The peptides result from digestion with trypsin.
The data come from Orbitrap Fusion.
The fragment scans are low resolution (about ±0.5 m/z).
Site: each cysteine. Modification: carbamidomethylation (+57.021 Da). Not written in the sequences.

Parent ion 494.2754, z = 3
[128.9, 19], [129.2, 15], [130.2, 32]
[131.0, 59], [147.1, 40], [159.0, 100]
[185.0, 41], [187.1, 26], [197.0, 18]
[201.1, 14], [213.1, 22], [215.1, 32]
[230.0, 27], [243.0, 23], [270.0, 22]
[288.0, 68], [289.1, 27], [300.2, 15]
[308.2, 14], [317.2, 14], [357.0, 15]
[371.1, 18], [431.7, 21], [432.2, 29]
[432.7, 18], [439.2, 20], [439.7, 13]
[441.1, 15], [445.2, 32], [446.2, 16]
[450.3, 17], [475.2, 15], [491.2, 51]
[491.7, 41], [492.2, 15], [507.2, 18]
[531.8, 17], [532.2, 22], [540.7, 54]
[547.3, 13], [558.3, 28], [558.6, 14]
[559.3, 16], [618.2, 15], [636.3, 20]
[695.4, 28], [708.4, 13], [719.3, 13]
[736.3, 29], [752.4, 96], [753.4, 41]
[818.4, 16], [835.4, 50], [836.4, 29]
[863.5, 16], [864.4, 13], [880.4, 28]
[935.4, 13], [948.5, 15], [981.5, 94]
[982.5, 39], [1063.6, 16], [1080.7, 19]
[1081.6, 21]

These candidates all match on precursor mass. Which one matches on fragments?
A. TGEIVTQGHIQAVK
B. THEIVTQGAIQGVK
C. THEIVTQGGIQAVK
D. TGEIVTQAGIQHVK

It's A: TGEIVTQGHIQAVK. Matched b and y ion counts: 15 for A, 5 for B, 8 for C and 11 for D.

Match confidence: 99%
Peak assignments: {"131.0": "a2", "147.1": "y1", "159.0": "b2", "270.0": "b3-H2O", "288.0": "b3", "300.2": "y3-NH3", "317.2": "y3", "445.2": "y4", "491.2": "y9++", "540.7": "y10++", "558.3": "y5", "618.2": "b12++", "695.4": "y6", "752.4": "y7", "753.4": "y7 13C", "863.5": "y8-NH3", "880.4": "y8", "981.5": "y9", "982.5": "y9 13C", "1080.7": "y10"}